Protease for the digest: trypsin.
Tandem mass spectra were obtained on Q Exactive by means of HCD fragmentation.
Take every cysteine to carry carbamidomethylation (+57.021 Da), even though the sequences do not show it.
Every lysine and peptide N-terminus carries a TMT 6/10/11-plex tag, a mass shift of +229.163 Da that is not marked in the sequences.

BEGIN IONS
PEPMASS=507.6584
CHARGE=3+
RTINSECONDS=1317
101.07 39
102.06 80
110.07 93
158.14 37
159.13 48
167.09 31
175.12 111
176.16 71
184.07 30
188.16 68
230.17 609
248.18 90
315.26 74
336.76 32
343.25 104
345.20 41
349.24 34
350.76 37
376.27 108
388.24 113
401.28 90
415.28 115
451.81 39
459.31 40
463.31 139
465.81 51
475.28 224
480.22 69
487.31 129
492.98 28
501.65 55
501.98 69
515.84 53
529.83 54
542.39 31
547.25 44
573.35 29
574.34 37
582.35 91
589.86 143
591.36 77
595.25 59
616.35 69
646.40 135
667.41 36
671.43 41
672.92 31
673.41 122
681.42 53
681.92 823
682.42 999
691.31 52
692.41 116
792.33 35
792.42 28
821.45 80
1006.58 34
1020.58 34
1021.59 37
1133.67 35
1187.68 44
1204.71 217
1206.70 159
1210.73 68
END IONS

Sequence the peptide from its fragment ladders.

Precursor m/z 507.6584 at 3+ works out to 1519.953 Da neutral mass.

y ladder as read from the C-terminus, with water plus a proton (19.018) as the base:
y1 376.27: +357.25 = K(+229.16)
y2 463.31: +87.04 = S
y3 591.36: +128.05 = Q
y4 692.41: +101.05 = T
y5 821.45: +129.04 = E
Intact peptide (MH+) less the final y ion: 699.51 = maybe K(+229.16) + L/I, after taking off the terminal +229.16; order not shown

Reading, N- to C-terminus: [699.51]ETQSK (unresolved stretches are given as masses).

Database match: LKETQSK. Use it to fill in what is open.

[TMT6plex]-LK[TMT6plex] accounts for the 699.51 gap (calc. 699.505).
Total: 1519.954 Da calculated, 1519.953 Da from the precursor.

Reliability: confident, 99%
Ion assignments: {"imm Q": 101.07, "imm E": 102.06, "whole tag": 230.17, "a1": 315.26, "b1": 343.25, "b2++": 350.76, "y1": 376.27, "b3++": 415.28, "y2": 463.31, "b4++": 465.81, "parent-H2O+++": 501.65, "parent-NH3+++": 501.98, "b5++": 529.83, "b6++": 573.35, "y3-NH3": 574.34, "y6++": 589.86, "y3": 591.36, "y4": 692.41, "y5": 821.45}